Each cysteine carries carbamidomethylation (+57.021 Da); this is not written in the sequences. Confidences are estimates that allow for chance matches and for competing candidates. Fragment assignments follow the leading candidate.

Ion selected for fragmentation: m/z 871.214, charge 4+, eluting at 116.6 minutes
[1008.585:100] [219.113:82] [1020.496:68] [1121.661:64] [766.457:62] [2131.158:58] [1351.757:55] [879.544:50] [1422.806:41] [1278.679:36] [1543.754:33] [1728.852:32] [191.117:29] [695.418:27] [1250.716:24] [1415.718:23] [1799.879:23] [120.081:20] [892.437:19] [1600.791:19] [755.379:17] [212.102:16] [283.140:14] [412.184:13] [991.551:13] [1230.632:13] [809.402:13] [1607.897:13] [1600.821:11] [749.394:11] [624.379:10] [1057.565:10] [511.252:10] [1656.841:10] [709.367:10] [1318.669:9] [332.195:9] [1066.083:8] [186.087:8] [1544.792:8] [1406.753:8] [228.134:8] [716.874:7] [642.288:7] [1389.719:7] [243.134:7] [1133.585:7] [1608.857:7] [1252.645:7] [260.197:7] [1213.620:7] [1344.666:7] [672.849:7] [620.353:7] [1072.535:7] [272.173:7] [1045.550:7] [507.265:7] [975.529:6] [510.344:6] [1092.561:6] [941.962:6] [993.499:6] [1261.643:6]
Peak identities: imm. F 120.081; int. NA 186.087; a(2) 191.117; int. PN 212.102; b(2) 219.113; int. LGG 228.134; int. EI 243.134; y(2) 260.197; int. PNA 283.140; b(3) 332.195; int. PNAE 412.184; y(4) 510.344; int. PNAEV 511.252; y(5) 624.379; int. PNAEVM 642.288; y(6) 695.418; y(7) 766.457; y(8) 879.544; y(9)-NH3 991.551; y(9) 1008.585; y(21)-NH3^2 1057.565; y(21)^2 1066.083; y(10) 1121.661; y(11) 1250.716; y(12) 1351.757; y(13) 1422.806; b(14)-NH3 1544.792; b(15)-H2O 1600.821; y(15) 1607.897; y(21) 2131.158
Sequence: FALPNAEVMIHQPLGGAQGQATEIEIAANHILK (strong)
Chemical formula: C155H249N43O46S
Cleavages seen: 15 of 32
Organism: Staphylococcus aureus
Order not shown by the fragments: F1-A2, P4-Q12, P13-Q18, G19-Q20, H30-I31, L32-K33

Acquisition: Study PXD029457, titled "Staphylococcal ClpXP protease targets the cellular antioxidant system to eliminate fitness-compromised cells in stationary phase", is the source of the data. The material is from Staphylococcus aureus. The study asks how Staphylococcus aureus maintains population fitness in stationary phase after growth with excess glucose, proposing that acetate-induced protein damage triggers ClpXP-dependent cell death by degrading antioxidant capacity. Proteomes of a clpP mutant and wild type were compared in stationary phase, with three biological replicates per group. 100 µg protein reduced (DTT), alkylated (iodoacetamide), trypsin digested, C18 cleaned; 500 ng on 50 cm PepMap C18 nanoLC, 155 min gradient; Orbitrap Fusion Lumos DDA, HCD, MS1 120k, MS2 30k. Digestion was done with trypsin. MS/MS acquired on Orbitrap Fusion Lumos.